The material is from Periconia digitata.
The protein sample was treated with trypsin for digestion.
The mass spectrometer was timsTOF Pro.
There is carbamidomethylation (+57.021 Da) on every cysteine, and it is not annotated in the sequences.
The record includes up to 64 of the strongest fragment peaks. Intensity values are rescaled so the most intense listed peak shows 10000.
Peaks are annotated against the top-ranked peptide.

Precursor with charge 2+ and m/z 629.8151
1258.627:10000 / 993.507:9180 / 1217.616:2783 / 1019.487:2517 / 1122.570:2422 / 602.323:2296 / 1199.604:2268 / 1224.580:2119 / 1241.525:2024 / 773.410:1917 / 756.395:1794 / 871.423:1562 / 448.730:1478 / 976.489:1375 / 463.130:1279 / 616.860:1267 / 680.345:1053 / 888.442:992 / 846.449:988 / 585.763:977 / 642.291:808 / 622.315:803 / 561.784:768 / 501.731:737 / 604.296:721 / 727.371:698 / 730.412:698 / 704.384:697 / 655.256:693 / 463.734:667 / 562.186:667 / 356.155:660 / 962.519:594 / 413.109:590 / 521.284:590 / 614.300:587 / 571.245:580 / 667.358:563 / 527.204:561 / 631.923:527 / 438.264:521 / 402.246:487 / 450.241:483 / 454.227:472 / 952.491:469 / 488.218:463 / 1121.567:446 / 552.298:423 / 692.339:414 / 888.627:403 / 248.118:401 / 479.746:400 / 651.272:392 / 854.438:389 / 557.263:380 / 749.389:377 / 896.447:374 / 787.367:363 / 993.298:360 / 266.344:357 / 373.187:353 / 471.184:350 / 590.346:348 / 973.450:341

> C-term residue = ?
The residue is arginine (R).

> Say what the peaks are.
y7^2+ 448.730; y3 450.241; b6 680.345; y6 749.389; y7 896.447; y8-NH3 976.489; y8 993.507; y9 1121.567; precursor 1258.627

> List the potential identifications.
1) HQPFGIEFQR - 99%

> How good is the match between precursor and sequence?
Taking 629.8200 as the calculated m/z, the error equals -7.8 ppm.